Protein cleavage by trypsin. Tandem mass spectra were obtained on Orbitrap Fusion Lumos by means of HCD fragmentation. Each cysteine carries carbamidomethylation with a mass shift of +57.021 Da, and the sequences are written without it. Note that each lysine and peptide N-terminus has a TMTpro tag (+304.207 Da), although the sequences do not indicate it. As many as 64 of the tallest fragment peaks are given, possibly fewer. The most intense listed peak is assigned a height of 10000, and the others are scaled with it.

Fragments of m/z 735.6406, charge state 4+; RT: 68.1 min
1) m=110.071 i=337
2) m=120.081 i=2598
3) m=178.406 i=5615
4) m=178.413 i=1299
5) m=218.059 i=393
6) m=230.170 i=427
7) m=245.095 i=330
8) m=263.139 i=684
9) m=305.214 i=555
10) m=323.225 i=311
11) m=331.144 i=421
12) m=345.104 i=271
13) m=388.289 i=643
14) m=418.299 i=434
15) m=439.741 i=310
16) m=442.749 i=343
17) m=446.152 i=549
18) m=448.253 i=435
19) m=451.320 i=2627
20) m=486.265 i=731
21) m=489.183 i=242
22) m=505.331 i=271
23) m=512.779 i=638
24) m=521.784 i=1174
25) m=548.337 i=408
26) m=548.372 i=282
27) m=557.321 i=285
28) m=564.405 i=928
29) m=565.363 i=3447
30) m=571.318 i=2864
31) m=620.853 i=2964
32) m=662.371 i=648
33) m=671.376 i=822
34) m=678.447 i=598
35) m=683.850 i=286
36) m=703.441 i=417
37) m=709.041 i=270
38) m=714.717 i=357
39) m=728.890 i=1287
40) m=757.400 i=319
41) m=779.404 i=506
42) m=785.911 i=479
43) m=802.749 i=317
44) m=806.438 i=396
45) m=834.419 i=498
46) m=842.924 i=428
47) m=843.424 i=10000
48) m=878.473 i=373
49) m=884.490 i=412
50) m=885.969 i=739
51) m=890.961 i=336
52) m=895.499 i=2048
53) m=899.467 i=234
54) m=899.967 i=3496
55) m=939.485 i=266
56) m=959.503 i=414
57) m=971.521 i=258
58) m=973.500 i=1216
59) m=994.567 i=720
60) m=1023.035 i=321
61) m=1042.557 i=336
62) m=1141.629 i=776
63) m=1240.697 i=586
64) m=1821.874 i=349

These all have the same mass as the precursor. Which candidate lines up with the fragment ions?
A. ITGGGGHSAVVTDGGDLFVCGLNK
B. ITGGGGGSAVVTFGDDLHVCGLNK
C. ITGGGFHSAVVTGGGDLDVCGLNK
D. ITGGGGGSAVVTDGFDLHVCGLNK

A fits best. The number of matched b and y ions is 25 for A, 9 for B, 9 for C and 9 for D.

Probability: 0.90
Fragment matches:
110.071: immonium H
120.081: immonium F
218.059: internal CG
305.214: whole tag
331.144: internal CGL
345.104: internal DGGD
418.299: b1
439.741: y5-NH3²⁺
442.749: b7²⁺
448.253: y5²⁺
451.320: y1
486.265: b8²⁺
512.779: b9-H2O²⁺
521.784: b9²⁺
548.337: y2-NH3
548.372: a3
565.363: y2
571.318: b10²⁺
620.853: b11²⁺
662.371: b12-H2O²⁺
671.376: b12²⁺
678.447: y3
728.890: b13²⁺
757.400: b14²⁺
785.911: b15²⁺
834.419: b16-H2O²⁺
843.424: b16²⁺
878.473: y5-NH3
884.490: b7
890.961: b17-H2O²⁺
895.499: y5
899.967: b17²⁺
971.521: b8
973.500: b18²⁺
994.567: y6
1023.035: b19²⁺
1042.557: b9
1141.629: b10
1240.697: b11